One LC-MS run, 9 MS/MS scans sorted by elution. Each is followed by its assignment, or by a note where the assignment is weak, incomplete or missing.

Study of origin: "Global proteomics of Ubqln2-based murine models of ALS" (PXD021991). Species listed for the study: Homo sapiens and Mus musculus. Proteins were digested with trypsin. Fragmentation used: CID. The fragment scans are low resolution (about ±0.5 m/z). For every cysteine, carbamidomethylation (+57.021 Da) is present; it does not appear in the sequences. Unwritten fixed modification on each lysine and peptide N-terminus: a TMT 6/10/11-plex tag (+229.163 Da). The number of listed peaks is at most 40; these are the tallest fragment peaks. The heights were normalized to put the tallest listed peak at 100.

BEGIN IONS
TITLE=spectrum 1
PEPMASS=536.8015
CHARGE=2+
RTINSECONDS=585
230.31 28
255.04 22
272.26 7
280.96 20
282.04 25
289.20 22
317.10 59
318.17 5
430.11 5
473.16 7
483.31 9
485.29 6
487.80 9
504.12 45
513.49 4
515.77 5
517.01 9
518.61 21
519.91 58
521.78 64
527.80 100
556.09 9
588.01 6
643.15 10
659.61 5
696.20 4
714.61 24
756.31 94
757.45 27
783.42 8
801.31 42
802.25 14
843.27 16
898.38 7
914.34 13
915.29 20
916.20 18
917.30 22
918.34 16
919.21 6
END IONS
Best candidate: SPAASASPR (prob. 99%)
Chemical formula: C42[13C]4H78N13[15N]O15
Precursor neutral mass: 1071.588 Da
Residues whose order the peaks leave open: P2-A3, A6-S7
Peaks accounted for: y2 (272.26), y4 (430.11), y5 (517.01), y8 (756.31), b1 (317.10), b3 (485.29), b4 (556.09), b5 (643.15), b7 (801.31), b8 (898.38), y2-NH3 (255.04), b6-H2O (696.20), b7-H2O (783.42), a1 (289.20), prec-H2O 2+ (527.80), y8 M+1 (757.45), b7 M+1 (802.25)

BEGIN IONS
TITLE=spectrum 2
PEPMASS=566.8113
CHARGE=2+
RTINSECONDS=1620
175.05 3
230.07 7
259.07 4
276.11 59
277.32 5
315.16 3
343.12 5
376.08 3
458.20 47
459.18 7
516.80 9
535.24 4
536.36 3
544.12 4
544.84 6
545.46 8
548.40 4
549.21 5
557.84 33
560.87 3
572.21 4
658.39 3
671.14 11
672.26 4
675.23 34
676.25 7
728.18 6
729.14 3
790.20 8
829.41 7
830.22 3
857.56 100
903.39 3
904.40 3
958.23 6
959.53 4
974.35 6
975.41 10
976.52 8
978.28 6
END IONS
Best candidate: LDNVGETR (prob. 99%)
Chemical formula: C44[13C]4H82N13[15N]O17
Protein: Voltage-gated delayed rectifier potassium channel KCNH1 (Kcnh1, Q60603)
Precursor neutral mass: 1131.608 Da
Residues whose order the peaks leave open: none
Peaks accounted for: y1 (175.05), y2 (276.11), y6 (675.23), y7 (790.20), b1 (343.12), b2 (458.20), b3 (572.21), b4 (671.14), b5 (728.18), b6 (857.56), b7 (958.23), y2-NH3 (259.07), a1 (315.16), a6 (829.41), prec-H2O 2+ (557.84), b2 M+1 (459.18), b4 M+1 (672.26), y6 M+1 (676.25), b5 M+1 (729.14)

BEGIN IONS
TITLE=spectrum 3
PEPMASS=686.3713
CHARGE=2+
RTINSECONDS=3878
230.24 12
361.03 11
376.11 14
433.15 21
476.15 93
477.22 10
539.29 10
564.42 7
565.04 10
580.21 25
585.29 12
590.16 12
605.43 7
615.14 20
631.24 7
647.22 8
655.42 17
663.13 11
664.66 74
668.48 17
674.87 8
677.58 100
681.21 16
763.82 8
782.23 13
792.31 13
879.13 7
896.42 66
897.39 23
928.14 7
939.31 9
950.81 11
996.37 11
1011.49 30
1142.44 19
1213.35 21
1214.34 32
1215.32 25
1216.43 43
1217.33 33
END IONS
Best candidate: MDNTTFGK (prob. 99%)
Chemical formula: C54[13C]8H100N12[15N]2O18S
Precursor neutral mass: 1370.728 Da
Residues whose order the peaks leave open: none
Peaks accounted for: y1 (376.11), y2 (433.15), y3 (580.21), y4 (681.21), y5 (782.23), y6 (896.42), y7 (1011.49), b1 (361.03), b2 (476.15), b3 (590.16), b5 (792.31), b6 (939.31), b7 (996.37), prec-H2O 2+ (677.58), b2 M+1 (477.22), y6 M+1 (897.39)

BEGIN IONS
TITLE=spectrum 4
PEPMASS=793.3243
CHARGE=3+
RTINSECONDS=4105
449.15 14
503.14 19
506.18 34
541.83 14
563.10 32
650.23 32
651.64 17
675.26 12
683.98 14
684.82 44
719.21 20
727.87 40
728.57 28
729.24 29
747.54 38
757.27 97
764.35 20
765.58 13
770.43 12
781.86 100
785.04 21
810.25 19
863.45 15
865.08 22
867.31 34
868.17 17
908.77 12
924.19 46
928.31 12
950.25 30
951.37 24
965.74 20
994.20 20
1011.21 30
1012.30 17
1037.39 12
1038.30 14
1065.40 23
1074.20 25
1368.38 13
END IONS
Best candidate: SWTCWSGSDASGGCSGGGCGR (prob. 99%)
Chemical formula: C91[13C]4H141N30[15N]O35S3
Protein: Synaptojanin-1 (Synj1, D3Z656)
Precursor neutral mass: 2376.951 Da
Residues whose order the peaks leave open: S1-W2, T3-C4, G7-D9, G18-C19, G20-R21
Peaks accounted for: y4 (449.15), y6 (563.10), y7 (650.23), y8 (810.25), y9 (867.31), y10 (924.19), y11 (1011.21), y12 2+ (541.83), b2 (503.14), b4 (764.35), b5 (950.25), b6 (1037.39), b11 2+ (727.87), b13 2+ (785.04), b14 2+ (865.08), b15 2+ (908.77), b17 2+ (965.74), b19 2+ (1074.20), b10-H2O 2+ (675.26), b12-H2O 2+ (747.54), y5 or y11 2+ (506.18), b18 2+ or y11-NH3 (994.20), y9 M+1 (868.17), b5 M+1 (951.37), y11 M+1 (1012.30)

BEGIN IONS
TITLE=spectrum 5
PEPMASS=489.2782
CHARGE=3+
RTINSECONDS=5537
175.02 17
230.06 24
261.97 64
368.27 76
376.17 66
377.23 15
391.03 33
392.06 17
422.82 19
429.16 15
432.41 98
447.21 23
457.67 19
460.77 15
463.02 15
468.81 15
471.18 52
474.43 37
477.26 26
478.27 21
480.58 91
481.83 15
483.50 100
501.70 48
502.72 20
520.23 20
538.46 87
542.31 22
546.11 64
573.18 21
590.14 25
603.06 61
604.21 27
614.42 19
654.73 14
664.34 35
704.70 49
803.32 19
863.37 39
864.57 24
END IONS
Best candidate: ATVYAQLVESR (prob. 98%)
Chemical formula: C62[13C]4H109N16[15N]O20
Protein: Protein arginine N-methyltransferase 7 (Prmt7, Q922X9)
Precursor neutral mass: 1464.813 Da
Residues whose order the peaks leave open: A1-Y4, L7-V8
Peaks accounted for: y1 (175.02), y2 (261.97), y3 (391.03), b4 (664.34), b5 2+ (368.27), b6 (863.37), b6 2+ (432.41), b8 2+ (538.46), b9 2+ or y5 (603.06)

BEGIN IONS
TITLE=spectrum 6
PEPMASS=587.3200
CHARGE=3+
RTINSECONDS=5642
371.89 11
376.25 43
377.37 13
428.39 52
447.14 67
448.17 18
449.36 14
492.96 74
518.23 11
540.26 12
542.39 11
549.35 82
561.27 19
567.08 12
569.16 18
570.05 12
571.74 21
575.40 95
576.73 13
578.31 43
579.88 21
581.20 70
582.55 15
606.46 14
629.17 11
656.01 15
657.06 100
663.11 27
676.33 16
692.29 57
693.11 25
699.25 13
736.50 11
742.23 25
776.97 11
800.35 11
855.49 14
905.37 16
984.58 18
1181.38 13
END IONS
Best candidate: VGDQIIEINGESTR (prob. 90%)
Chemical formula: C71[13C]4H127N20[15N]O27
Precursor neutral mass: 1758.938 Da
Residues whose order the peaks leave open: V1-Q4, G10-E11, S12-R14
Peaks accounted for: y6 (663.11), y8 (905.37), b4 (629.17), b5 (742.23), b6 (855.49), b6 2+ (428.39), b7 (984.58), b7 2+ (492.96), b9 2+ (606.46), b11 2+ (699.25), b8-H2O 2+ (540.26), y5 or b8 2+ (549.35), prec-H2O 3+ (581.20)

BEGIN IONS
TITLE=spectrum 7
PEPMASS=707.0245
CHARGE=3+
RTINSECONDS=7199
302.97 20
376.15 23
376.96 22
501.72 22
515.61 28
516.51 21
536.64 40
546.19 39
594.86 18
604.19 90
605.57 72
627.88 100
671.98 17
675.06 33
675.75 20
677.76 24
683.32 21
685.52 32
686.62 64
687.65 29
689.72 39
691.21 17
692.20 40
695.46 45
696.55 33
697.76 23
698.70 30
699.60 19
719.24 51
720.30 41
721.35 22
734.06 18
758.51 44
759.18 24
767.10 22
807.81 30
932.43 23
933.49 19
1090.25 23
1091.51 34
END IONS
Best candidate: QFLNAESAYM(+15.99)DPMK (prob. 90%)
Chemical formula: C88[13C]8H149N19[15N]2O28S2
Precursor neutral mass: 2118.052 Da
Residues whose order the peaks leave open: Q1-F2, L3-E6, S7-A8, Y9-M10, P12-M13
Peaks accounted for: y1 (376.15), y3 (604.19), y4 (719.24), y12 2+ (807.81), b6 (932.43), b8 (1090.25), b8 2+ (546.19), b11 2+ (758.51), b8-H2O 2+ (536.64)

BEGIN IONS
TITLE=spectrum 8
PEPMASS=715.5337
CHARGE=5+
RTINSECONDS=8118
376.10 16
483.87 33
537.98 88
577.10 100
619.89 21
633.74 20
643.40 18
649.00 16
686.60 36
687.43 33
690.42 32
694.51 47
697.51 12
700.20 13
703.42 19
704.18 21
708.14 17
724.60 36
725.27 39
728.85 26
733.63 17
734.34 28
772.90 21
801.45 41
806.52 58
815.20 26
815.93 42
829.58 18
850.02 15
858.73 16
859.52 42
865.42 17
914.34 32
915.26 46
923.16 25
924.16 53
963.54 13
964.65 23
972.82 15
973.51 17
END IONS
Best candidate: GGHVQLADGSDLSYVEDGTACGPNMLCLDHR (prob. 90%)
Chemical formula: C145[13C]4H234N43[15N]O52S3
Precursor neutral mass: 3572.632 Da
Residues whose order the peaks leave open: G1-D11, L12-S13, T19-L26, C27-R31
Peaks accounted for: y5 (700.20), y13 2+ (772.90), y14 2+ (801.45), y15 2+ (858.73), y17 2+ (972.82), y18 3+ (703.42), b11 2+ (633.74), b15 2+ (865.42), y15-H2O 2+ (850.02), b12 2+ or b5-H2O (690.42)

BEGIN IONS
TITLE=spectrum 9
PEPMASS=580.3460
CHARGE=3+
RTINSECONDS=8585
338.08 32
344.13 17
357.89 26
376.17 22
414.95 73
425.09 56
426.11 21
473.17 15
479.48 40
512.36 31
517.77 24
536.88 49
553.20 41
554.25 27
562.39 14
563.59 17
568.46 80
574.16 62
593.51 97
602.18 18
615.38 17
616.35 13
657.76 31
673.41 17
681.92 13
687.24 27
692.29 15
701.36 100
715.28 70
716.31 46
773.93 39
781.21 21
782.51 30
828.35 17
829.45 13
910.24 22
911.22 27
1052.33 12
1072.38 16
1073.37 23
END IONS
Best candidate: EDELIQKIHR (prob. 75%); else ENLELKEHIR (prob. 10%)
Different peptides fit this precursor.
Precursor neutral mass: 1738.016 Da
Peaks accounted for, taking the likeliest candidate: y3 (425.09), y4 (782.51), y6 2+ (512.36), b5 2+ (414.95), b6 2+ (479.48), b7 2+ (657.76), y9-H2O 2+ (681.92), b9-H2O 2+ (773.93), prec-H2O 3+ (574.16), y3 M+1 (426.11)